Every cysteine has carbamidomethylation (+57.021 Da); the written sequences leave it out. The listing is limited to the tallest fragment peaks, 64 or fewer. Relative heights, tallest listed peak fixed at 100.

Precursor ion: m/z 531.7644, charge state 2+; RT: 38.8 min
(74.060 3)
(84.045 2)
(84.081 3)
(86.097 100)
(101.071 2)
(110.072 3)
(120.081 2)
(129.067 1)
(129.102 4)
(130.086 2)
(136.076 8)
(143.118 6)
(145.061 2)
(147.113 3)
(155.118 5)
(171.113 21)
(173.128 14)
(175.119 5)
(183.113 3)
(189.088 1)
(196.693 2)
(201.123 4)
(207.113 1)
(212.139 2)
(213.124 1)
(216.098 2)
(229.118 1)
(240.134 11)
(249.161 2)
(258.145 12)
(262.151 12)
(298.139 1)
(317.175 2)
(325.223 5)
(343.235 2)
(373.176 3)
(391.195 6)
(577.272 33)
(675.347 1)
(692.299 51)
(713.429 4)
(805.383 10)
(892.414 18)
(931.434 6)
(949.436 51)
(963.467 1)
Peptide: IGSIDWESR
Estimated probability: 0.99
Alternatives: none
Chemical formula: C46H71N13O16 | Calculated monoisotopic mass: 1061.5142 Da | Mass error: +0.1 ppm | Explained intensity: 85% | From protein: Leukotriene A(4) hydrolase (SMACR_06601, A0A8S9A0U2) | Location: 500-508 | Organism: Sordaria macrospora | Observed mass: 1061.514 Da | Order taken from the database: none
Fragment ions:
- 84.045: imm E-18
- 86.097: imm L/I
- 143.118: a2
- 145.061: int(GS)
- 171.113: b2
- 173.128: int(SI-28)
- 175.119: y1
- 183.113: int(SI-18)
- 201.123: int(SI)
- 229.118: int(ID)
- 240.134: b3-18
- 258.145: b3
- 262.151: y2
- 391.195: y3
- 577.272: y4
- 692.299: y5
- 805.383: y6
- 892.414: y7
- 931.434: y8-18
- 949.436: y8

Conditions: The sample material stems from Sordaria macrospora. The peptides come from proteins digested with trypsin.